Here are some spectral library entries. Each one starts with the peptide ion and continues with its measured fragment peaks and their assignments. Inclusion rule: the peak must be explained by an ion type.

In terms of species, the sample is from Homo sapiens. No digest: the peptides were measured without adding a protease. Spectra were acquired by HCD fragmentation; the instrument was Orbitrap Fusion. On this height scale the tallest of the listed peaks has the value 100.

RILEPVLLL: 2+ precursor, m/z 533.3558
86.097 86 immonium L/I
132.103 8 y1
227.177 5 y2-H2O
245.188 24 y2
253.168 2 b2-NH3
305.192 2 b5^2
354.726 2 b6^2
355.284 1 a3
358.273 3 y3
383.280 3 b3
411.270 19 b7^2
467.812 46 b8^2
484.328 4 a4
495.297 4 b4-NH3
512.324 21 b4
524.355 4 p-H2O^2
554.396 2 y5
609.377 7 b5
680.451 26 a6
708.446 49 b6
793.536 27 a7
821.531 100 b7
906.620 4 a8
934.616 16 b8
How sure: confident

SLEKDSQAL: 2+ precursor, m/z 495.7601
84.044 13 immonium E-H2O
84.081 17 immonium K-NH3
86.096 75 immonium L/I
101.071 8 immonium Q
132.102 56 y1
173.128 100 a2
201.123 42 b2
203.139 29 y2
244.130 6 int KD
394.693 8 b7^2
395.705 7 y7^2
430.212 38 b8^2
486.755 8 p-H2O^2
487.249 10 p-NH3^2
573.289 8 b5
661.350 10 y6
770.368 6 b7-H2O
772.382 6 y7-H2O
773.368 9 y7-NH3
788.377 39 b7
790.393 63 y7
859.414 41 b8
How sure: confident

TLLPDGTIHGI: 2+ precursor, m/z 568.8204
86.096 39 immonium L/I
110.071 20 immonium H
187.144 76 a2
195.088 4 int HG
213.087 3 int PD
215.139 67 b2
251.151 3 int IH
270.109 3 int PDG
326.183 21 y3
328.224 25 b3
371.156 4 int PDGT
405.212 22 y8^2
461.754 19 y9^2
621.300 8 int PDGTIH
712.362 6 y7
791.410 3 y8-H2O
809.415 100 y8
922.504 24 y9
How sure: confident

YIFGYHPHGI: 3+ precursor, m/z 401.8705
86.096 30 immonium L/I
110.071 26 immonium H
120.081 40 immonium F
132.102 4 y1
136.076 100 immonium Y
189.123 4 y2
195.088 3 int HG
205.097 3 int FG
207.124 5 int HP-CO
235.119 20 int HP
249.160 49 a2
277.155 10 b2
280.651 3 y5^2
326.182 11 y3
358.151 6 int GYH
390.693 9 y7^2
405.225 10 y4-H2O
423.236 13 y4
464.228 97 y8^2
505.220 6 int FGYH
520.770 19 y9^2
560.295 3 y5
780.378 13 y7
927.447 5 y8
How sure: confident

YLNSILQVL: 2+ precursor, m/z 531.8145
84.044 17 immonium Q-NH3
86.097 100 immonium L/I
101.071 12 immonium Q
132.102 54 y1
136.076 29 immonium Y
173.129 21 int SI-CO
201.124 11 int SI
231.171 35 y2
242.151 16 int LQ
249.160 18 a2
277.155 16 b2
297.157 9 int LNS-H2O
315.167 9 int LNS
341.219 11 y3-H2O
359.230 9 y3
391.198 9 b3
460.220 11 b4-H2O
472.314 10 y4
478.231 11 b4
563.321 6 a5
573.304 18 b5-H2O
591.315 14 b5
686.388 6 b6-H2O
704.398 14 b6
814.444 5 b7-H2O
815.432 14 b7-NH3
832.457 48 b7
914.499 12 b8-NH3
931.524 27 b8
How sure: confident

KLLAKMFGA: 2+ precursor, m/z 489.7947
84.080 100 immonium K-NH3
86.096 22 immonium L/I
90.055 3 y1
101.107 6 a1
104.053 4 immonium M
120.081 17 immonium F
147.076 6 y2
224.176 5 b2-H2O
225.160 4 b2-NH3
242.186 4 b2
294.145 4 y3
313.224 5 int LAK
331.180 3 int AKM
426.308 3 b4
444.264 12 int LAKM
481.281 10 p-NH3^2
553.281 7 y5
624.319 10 y6
737.402 23 y7
850.486 16 y8
How sure: confident